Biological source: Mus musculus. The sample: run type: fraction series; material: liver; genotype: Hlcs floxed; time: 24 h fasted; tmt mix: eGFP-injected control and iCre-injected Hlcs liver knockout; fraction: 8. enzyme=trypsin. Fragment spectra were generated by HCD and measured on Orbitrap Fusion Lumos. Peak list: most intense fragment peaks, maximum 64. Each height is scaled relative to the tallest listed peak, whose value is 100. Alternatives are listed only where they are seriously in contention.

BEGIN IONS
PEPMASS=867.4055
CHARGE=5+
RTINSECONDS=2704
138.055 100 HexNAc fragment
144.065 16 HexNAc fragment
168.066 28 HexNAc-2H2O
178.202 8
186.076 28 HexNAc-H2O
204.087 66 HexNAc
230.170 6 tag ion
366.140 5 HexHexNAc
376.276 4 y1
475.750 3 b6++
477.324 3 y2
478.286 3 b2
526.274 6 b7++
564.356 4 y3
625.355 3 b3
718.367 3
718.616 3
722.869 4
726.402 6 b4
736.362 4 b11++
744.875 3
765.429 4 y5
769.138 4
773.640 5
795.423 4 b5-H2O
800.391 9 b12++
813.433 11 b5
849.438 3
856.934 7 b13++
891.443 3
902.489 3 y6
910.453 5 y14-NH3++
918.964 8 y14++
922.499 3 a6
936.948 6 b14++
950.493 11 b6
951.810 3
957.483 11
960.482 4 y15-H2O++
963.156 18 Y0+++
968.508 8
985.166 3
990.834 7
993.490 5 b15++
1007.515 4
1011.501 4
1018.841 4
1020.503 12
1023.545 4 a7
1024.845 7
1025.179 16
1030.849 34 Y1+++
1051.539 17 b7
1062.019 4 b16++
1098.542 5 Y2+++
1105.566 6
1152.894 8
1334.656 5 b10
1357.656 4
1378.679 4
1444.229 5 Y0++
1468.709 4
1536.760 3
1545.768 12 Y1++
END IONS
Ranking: {"(tmt)-FTFTSHTPGEHQIC(cam)LHSNSTK(tmt) with an N-glycan of about 1445 Da, composition not settled, taking the precursor as the M+1 isotope peak": 0.90}
Observed mass: 4331.991 Da